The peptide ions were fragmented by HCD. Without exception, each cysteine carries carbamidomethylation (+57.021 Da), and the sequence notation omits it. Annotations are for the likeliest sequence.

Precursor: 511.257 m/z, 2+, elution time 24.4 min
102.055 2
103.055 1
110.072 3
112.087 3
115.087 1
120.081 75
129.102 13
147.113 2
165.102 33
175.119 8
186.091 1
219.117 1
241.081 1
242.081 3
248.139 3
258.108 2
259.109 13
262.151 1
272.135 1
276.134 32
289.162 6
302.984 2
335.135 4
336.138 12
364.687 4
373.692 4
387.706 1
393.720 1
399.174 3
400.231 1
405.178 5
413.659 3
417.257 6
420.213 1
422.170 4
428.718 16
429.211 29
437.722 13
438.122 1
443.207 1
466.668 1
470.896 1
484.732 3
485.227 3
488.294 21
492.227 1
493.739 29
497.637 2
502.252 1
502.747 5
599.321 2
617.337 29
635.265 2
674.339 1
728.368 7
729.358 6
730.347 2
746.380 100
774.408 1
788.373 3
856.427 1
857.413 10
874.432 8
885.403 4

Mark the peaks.
- 175.119: y1 +R
- 289.162: y2 +N
- 417.257: y3 +K
- 488.294: y4 +A
- 617.337: y5 +E
- 746.380: y6 +E
- 373.692: y6²⁺
- 874.432: y7 +Q
- 437.722: y7²⁺
- 276.134: b2 +FQ
- 405.178: b3 +E
- 272.135: y2-NH3
- 400.231: y3-NH3
- 599.321: y5-H2O
- 728.368: y6-H2O
- 729.358: y6-NH3
- 364.687: y6-H2O²⁺
- 856.427: y7-H2O
- 857.413: y7-NH3
- 428.718: y7-H2O²⁺
- 429.211: y7-NH3²⁺
- 259.109: b2-NH3
- 248.139: a2
- 502.252: precursor-H2O²⁺
- 502.747: precursor-NH3²⁺
- 258.108: internal QE
- 102.055: imm(E)
- 112.087: imm(R-NH3)
- 120.081: imm(F)

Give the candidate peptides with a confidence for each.
1. FQEEAKNR 99%

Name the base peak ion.
Identity of m/z 746.380: y6 - the last 6 residues (EEAKNR), charge 1+.